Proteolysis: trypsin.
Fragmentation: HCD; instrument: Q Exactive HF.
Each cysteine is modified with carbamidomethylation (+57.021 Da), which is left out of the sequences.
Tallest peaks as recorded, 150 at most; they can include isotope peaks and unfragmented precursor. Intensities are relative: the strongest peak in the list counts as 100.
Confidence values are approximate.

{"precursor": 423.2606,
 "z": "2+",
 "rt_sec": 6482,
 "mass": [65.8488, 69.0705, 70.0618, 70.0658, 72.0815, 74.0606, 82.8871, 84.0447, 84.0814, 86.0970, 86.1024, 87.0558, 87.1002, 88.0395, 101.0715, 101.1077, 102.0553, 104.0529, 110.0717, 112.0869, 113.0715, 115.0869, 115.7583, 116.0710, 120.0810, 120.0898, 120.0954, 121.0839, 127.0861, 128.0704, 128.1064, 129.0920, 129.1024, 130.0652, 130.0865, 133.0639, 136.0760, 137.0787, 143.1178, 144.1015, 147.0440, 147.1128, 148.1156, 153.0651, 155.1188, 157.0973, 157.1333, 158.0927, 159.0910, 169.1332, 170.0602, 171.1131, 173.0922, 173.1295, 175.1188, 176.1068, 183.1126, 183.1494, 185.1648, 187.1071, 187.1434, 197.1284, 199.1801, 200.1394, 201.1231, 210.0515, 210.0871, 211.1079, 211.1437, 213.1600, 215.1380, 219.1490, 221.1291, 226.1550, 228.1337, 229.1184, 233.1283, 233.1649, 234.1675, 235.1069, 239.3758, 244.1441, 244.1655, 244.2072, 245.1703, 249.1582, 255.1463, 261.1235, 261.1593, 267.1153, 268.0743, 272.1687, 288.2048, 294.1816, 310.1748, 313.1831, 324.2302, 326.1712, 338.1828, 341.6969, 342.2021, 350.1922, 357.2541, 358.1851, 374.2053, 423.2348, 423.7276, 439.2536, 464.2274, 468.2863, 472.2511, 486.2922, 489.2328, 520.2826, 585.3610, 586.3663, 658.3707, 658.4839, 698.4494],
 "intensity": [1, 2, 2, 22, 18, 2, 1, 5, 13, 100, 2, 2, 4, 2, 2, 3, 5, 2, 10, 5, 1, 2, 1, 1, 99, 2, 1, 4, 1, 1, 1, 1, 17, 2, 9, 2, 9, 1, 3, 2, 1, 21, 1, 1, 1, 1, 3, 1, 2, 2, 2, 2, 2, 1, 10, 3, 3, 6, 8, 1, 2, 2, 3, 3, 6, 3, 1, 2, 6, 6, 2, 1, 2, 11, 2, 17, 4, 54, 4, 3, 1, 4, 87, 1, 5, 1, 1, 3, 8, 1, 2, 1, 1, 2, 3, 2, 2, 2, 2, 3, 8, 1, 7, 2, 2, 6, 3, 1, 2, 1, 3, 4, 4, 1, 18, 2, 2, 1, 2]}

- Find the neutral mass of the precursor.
  It is 844.507 Da, since (m/z − 1.00728) × 2 gives that value.

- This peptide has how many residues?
  Length: 7 residues.

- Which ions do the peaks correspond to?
  imm(L/I): 86.0970
imm(F): 120.0810
y2+: 244.1655
a2+: 233.1649
imm(P): 70.0658
y1+: 147.1128
imm(V): 72.0815
y5+: 585.3610
y1-H2O+: 129.1024
internal VE: 229.1184
imm(K-NH3): 84.0814
y2-H2O+: 226.1550
y1-NH3+: 130.0865
b2+: 261.1593
internal IV-CO: 185.1648
internal IVE: 342.2021
internal IP-CO: 183.1494
internal VE-CO: 201.1231
internal IV: 213.1600
internal IP: 211.1437
imm(E): 102.0553
y2+ iso1: 245.1703
imm(E-H2O): 84.0447
a2+ iso1: 234.1675
imm(F) iso1: 121.0839
y4+: 486.2922
imm(L/I) iso1: 87.1002
imm(K): 101.1077
y6+: 698.4494
y5+ iso1: 586.3663
internal VE-H2O: 211.1079
y4-H2O+: 468.2863
internal VEIP: 439.2536
y1+ iso1: 148.1156

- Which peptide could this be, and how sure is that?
  FIVEIPK
ID confidence: confident

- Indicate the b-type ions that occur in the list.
  b2.

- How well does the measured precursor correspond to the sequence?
  Referenced to the computed m/z of 423.2602, the error is +1.0 ppm.

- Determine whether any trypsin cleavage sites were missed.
  None present.